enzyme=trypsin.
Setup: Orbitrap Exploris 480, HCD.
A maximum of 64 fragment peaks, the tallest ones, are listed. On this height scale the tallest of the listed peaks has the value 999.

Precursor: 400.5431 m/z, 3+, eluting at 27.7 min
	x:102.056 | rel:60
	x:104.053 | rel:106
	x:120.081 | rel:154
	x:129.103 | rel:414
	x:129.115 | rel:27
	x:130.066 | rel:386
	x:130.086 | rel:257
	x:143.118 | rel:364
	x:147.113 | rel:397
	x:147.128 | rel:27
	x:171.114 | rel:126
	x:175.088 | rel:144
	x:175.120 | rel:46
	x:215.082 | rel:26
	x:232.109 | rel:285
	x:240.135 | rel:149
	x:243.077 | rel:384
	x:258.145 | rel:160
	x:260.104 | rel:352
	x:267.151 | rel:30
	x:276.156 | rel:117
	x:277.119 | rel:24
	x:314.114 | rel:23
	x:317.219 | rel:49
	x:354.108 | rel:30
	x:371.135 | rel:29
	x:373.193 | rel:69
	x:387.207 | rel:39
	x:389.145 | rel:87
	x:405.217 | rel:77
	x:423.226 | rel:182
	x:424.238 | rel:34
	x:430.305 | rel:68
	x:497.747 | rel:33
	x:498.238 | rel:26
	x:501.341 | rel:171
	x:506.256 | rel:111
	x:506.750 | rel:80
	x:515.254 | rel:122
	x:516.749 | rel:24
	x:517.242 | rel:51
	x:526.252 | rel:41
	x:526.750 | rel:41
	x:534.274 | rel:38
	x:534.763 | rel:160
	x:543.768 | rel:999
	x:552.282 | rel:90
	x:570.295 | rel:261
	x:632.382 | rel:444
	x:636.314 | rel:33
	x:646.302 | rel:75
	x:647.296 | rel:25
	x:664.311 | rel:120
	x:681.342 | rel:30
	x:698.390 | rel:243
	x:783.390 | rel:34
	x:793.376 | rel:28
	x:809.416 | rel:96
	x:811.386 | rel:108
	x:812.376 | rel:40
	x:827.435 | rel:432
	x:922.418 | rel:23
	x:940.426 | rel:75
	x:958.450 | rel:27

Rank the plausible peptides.
#1 IGW[+15.9949]EKFFEK - 0.90

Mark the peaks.
147.113 -> y1; 276.156 -> y2; 423.226 -> y3; 570.295 -> y4; 698.390 -> y5; 827.435 -> y6; 515.254 -> y7^2+; 543.768 -> y8^2+; 171.114 -> b2; 373.193 -> b3; 129.103 -> y1-18; 130.086 -> y1-17; 258.145 -> y2-18; 405.217 -> y3-18; 552.282 -> y4-18; 809.416 -> y6-18; 506.256 -> y7-18^2+; 506.750 -> y7-17^2+; 534.763 -> y8-18^2+; 143.118 -> a2; 232.109 -> int GW[+15.9949]-28; 260.104 -> int GW[+15.9949]; 277.119 -> int FE; 371.135 -> int GW[+15.9949]E-18; 389.145 -> int GW[+15.9949]E; 517.242 -> int GW[+15.9949]EK; 102.056 -> immonium E; 120.081 -> immonium F